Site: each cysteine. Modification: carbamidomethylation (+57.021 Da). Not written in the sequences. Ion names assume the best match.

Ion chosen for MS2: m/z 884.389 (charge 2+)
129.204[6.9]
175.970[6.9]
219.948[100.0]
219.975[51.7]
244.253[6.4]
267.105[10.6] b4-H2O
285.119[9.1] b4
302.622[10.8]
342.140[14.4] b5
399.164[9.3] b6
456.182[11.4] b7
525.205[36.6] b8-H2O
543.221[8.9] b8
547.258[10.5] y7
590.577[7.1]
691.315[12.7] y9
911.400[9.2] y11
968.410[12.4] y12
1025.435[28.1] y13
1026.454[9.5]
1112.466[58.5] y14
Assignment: (+26.02)-GGSGGGGSISGGGYGSGGGSGGR 90%
Modified residues: an acetaldehyde adduct on the N-terminus | Calculated monoisotopic mass: 1766.7568 Da | Source protein: Keratin, type II cytoskeletal 2 epidermal (KRT2, P35908) | Taxon: Homo sapiens | Residues whose order the peaks leave open: G1-G4, G13-Y14, G15-S16, G17-R23

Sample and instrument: Sample organism: Plasmodium falciparum 3D7. Sample details: material: asexual blood-stage parasites (saponin-isolated); genotype: PfCullin-2-cDDHA knock-in (HA-tagged); treatment: bait PfCullin-2-HA; extract: anti-HA immunoprecipitate. enzyme=trypsin. Instrument: Q Exactive HF; fragmentation: HCD.